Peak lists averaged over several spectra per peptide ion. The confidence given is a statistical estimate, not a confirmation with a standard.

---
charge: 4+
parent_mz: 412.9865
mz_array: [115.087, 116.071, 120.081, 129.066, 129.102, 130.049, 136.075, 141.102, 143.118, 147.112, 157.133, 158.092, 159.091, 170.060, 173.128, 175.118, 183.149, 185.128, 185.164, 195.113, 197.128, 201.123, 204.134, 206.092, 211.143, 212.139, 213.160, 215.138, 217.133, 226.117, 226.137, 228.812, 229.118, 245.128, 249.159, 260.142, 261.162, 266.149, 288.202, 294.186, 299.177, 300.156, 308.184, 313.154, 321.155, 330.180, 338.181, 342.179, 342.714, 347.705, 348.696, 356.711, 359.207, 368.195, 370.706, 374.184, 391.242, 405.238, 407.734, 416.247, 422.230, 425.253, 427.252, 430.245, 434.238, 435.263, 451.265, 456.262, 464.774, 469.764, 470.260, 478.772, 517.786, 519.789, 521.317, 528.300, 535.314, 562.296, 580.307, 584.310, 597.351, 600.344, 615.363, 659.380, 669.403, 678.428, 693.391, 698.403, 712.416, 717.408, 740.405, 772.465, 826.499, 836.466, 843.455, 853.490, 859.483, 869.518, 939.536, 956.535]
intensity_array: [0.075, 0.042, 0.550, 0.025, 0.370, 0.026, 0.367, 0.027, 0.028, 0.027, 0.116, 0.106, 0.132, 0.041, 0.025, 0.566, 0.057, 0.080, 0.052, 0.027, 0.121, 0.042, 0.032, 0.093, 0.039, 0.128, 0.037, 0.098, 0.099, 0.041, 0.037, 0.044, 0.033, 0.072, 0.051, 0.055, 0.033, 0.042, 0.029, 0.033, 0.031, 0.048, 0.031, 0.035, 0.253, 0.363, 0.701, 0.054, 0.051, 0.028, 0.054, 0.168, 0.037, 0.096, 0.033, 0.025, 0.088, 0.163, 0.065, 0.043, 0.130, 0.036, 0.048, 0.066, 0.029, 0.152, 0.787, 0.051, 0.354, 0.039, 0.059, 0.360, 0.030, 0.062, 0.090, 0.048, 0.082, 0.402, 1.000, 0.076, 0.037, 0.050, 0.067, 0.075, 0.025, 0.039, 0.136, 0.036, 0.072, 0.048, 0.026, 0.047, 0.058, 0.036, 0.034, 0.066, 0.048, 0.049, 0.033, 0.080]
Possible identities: {"MKNKLPPFIEIYR": "99%"}
PTMs: none | Bond coverage: 10 of 12 | Order not shown by the fragments: M1-K2, K4-L5
Matched peaks: y1 175.118; y2 338.181; y3 451.265; y3 2+ 226.137; y4 580.307; y5 693.391; y8 2+ 517.786; b2 260.142; b3 374.184; b5 615.363; b5 2+ 308.184; b6 712.416; b6 2+ 356.711; b7 2+ 405.238; b8 956.535; b8 2+ 478.772; b9 2+ 535.314; y1-NH3 158.092; y2-NH3 321.155; y3-NH3 434.238; y4-H2O 562.296; b5-H2O 597.351; b5-H2O 2+ 299.177; b6-H2O 2+ 347.705; b8-H2O 2+ 469.764; b8-NH3 2+ 470.260; internal LP-CO 183.149; internal PP 195.113; internal LP 211.143; internal PF-CO 217.133; internal PF 245.128; internal FI 261.162; internal PPF 342.179; internal PPFIE 584.310; internal PFIEI 600.344; F immonium 120.081; Y immonium 136.075

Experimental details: Sample organism: Escherichia coli. Fragmentation technique: HCD.